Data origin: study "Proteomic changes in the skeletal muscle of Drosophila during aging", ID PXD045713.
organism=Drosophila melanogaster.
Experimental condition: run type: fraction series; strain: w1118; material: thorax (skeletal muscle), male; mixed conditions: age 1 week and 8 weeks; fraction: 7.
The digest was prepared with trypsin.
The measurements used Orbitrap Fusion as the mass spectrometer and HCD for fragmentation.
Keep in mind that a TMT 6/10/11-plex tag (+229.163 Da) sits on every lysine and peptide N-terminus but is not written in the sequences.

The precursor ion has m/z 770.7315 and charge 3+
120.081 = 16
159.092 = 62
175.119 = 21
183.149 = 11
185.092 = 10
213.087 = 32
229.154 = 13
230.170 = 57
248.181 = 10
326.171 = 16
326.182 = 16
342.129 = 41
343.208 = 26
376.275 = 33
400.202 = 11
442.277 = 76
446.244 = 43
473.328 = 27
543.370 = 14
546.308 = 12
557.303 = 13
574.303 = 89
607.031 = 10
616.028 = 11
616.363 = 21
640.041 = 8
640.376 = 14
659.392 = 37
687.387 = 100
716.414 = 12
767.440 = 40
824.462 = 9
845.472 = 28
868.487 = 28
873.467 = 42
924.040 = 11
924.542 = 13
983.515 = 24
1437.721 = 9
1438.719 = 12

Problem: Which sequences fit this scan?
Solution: TDQLWPDEIDTPLDVPAR (0.99)

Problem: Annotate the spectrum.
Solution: [(159.092, "W immonium"), (175.119, "y1"), (185.092, "internal PD-CO"), (213.087, "internal PD"), (230.170, "tag ion"), (326.171, "internal PLD"), (326.182, "y3-NH3"), (342.129, "internal PDE"), (343.208, "y3"), (442.277, "y4"), (446.244, "b2"), (546.308, "a3"), (557.303, "y5"), (574.303, "b3"), (659.392, "a4"), (687.387, "b4"), (767.440, "y7"), (845.472, "a5"), (868.487, "y8"), (873.467, "b5"), (983.515, "y9"), (1437.721, "y13"), (1438.719, "y13+i")]

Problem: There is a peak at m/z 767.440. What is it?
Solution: The signal at m/z 767.440 corresponds to y7, namely the last 7 residues (PLDVPAR), charge 1+.

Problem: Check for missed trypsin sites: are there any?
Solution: No site was missed.

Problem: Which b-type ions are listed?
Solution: b2, b3, b4 and b5.

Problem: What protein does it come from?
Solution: Pre-rRNA-processing protein TSR1 homolog (Tsr1, Q9VP47), residues 485 to 502.